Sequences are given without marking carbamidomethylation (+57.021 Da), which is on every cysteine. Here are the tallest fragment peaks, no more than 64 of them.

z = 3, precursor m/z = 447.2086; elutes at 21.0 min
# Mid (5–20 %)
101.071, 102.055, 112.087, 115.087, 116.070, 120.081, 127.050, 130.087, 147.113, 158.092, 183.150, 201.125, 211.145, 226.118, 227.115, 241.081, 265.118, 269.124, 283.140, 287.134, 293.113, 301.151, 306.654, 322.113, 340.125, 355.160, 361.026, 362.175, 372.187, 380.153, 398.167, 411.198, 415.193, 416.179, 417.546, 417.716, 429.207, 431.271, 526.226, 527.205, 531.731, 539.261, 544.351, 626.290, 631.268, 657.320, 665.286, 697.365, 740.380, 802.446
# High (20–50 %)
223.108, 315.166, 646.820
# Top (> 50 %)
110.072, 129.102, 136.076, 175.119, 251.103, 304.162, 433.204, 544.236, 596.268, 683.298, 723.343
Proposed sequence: GDKQDISYEER
Confidence in the match: 99%
Also possible: none in contention
Modified residues: none; Chemical formula: C55H86N16O23; Calculated monoisotopic mass: 1338.6052 Da; Share of listed intensity explained: 58%; Observed mass: 1338.604 Da
Fragment ions:
175.119 y1
304.162 y2
433.204 y3
596.268 y4
683.298 y5
301.151 b3
429.207 b4
544.236 b5
657.320 b6
158.092 y1-17
287.134 y2-17
415.193 y3-18
416.179 y3-17
665.286 y5-18
283.140 b3-18
411.198 b4-18
526.226 b5-18
527.205 b5-17
201.125 int(IS)
223.108 int(SY-28)
251.103 int(SY)
265.118 int(YE-28)
293.113 int(YE)
372.187 int(DKQ)
101.071 Q immonium
102.055 E immonium
112.087 R-17 immonium
136.076 Y immonium

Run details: Taxonomy: Sus scrofa domesticus. Proteolysis: trypsin. The measurements used Q Exactive HF as the mass spectrometer and HCD for fragmentation.